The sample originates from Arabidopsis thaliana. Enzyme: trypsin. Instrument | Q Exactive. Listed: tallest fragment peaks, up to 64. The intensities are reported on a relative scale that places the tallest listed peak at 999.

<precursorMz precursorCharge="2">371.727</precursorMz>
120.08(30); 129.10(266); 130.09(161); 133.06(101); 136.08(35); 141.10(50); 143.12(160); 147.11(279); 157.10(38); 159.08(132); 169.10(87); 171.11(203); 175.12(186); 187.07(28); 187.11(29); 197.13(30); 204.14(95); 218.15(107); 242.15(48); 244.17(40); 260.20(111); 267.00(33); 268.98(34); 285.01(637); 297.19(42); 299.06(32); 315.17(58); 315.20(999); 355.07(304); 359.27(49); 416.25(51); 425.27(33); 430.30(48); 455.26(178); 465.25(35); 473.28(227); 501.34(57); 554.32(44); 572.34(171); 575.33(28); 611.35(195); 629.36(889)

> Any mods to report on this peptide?
None.

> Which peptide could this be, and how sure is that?
IGVGTPAK
Confidence in the match: 99%

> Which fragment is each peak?
147.11 (y1) | 218.15 (y2) | 315.20 (y3) | 416.25 (y4) | 473.28 (y5) | 572.34 (y6) | 629.36 (y7) | 171.11 (b2) | 129.10 (y1-H2O) | 130.09 (y1-NH3) | 297.19 (y3-H2O) | 455.26 (y5-H2O) | 611.35 (y7-H2O) | 143.12 (a2) | 141.10 (internal PA-CO) | 157.10 (internal GV) | 159.08 (internal GT) | 169.10 (internal PA) | 315.17 (internal GVGT)

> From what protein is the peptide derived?
Protein ASPARTIC PROTEASE IN GUARD CELL 1 (ASPG1, Q9LS40), residues 166 to 173; the same sequence is also encoded elsewhere (other genes: 2).